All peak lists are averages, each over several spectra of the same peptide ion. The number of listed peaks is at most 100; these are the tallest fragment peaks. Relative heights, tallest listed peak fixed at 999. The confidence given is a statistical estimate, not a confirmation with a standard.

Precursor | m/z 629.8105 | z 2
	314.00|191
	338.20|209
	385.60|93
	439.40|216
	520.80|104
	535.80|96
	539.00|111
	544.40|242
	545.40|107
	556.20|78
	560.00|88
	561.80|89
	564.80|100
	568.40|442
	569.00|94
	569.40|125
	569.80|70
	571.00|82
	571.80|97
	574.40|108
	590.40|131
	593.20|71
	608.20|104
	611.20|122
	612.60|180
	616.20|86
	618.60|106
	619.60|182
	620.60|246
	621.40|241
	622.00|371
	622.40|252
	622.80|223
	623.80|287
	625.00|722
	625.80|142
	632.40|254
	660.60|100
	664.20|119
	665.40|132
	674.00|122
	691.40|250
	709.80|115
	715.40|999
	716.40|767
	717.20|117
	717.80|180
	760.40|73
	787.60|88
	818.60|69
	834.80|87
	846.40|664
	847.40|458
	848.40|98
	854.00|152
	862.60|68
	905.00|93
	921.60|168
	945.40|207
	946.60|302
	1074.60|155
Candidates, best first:
- IAEVMFETYR	secure, 99%
Chemical formula: C57H87N13O17S
Calculated monoisotopic mass: 1257.6064 Da
Bond coverage: 7 of 9
Peak identities: 715.40 y5; 846.40 y6; 847.40 y6 isotope; 568.40 y4; 691.40 b6; 544.40 b5; 439.40 y3; 338.20 y2; 945.40 y7; 921.60 b8; 1074.60 y8; 545.40 b5 isotope

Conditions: The specimen is from Danio rerio. Fragment ions were generated by CID. Expect fragment mass errors of up to 0.5 m/z.